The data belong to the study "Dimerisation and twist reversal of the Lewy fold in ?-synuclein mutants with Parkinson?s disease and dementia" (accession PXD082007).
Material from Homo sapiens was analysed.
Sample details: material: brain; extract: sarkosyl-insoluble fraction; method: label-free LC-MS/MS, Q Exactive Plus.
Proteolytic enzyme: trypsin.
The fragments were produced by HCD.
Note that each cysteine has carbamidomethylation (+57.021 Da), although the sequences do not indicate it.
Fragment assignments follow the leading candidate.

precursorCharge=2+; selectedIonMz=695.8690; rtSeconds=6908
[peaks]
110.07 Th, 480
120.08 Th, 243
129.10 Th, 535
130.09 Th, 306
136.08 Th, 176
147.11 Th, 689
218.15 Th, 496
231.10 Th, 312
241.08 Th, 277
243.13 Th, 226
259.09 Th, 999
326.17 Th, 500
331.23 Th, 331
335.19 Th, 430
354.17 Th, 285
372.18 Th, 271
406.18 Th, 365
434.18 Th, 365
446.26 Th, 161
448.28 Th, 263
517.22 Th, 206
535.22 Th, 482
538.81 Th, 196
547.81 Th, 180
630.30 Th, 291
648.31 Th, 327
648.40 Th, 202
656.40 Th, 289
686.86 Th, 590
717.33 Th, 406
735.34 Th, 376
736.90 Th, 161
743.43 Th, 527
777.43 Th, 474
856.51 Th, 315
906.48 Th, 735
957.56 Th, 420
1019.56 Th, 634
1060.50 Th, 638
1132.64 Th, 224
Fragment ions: 259.09 is b2, 906.48 is y8, 147.11 is y1, 1019.56 is y9, 686.86 is parent-H2O++, 129.10 is y1-H2O, 777.43 is y7, 335.19 is y3, 231.10 is a2, 130.09 is y1-NH3, 354.17 is b3-H2O, 241.08 is b2-H2O, 372.18 is b3, 448.28 is y4, 243.13 is int EI, 1132.64 is y10, 648.40 is y6
Best hit: EEILEETVISTK (high)
PTMs: none; Theoretical neutral mass: 1389.7239 Da; Precursor error: -0.3 ppm; Cleavages seen: 8 of 11; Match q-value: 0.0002; Source protein: Alpha-internexin (INA, Q16352); Termini: one end was not made by the enzyme